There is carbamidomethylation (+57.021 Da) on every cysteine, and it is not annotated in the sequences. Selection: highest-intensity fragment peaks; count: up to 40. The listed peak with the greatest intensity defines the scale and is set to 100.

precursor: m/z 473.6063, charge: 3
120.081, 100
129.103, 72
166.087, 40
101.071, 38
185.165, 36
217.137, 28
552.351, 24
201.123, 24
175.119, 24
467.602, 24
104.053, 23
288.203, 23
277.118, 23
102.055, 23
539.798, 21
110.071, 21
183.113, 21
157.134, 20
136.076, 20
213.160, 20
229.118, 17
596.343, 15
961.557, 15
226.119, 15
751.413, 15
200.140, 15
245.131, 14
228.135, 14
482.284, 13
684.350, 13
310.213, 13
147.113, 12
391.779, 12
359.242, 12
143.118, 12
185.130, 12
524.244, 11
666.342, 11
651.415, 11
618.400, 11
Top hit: QVIDLVVKEYGR, 99%
Precursor error: +2.9 ppm
Explained intensity: 26%
Backbone bonds with an ion: 6 of 11
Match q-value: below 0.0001
Residues the ladder does not order: Q1-V2, L5-V6, V7-K8, E9-G11
Interpreted peaks: 175.119 (y1); 524.244 (y4); 751.413 (y6); 482.284 (y8(2+)); 539.798 (y9(2+)); 596.343 (y10(2+)); 228.135 (b2); 101.071 (a1); 200.140 (a2); 467.602 (parent-18(3+)); 102.055 (immonium E); 136.076 (immonium Y)

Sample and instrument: The proteins had been digested by trypsin. Instrument used: Orbitrap Exploris 480. Fragmentation used: HCD.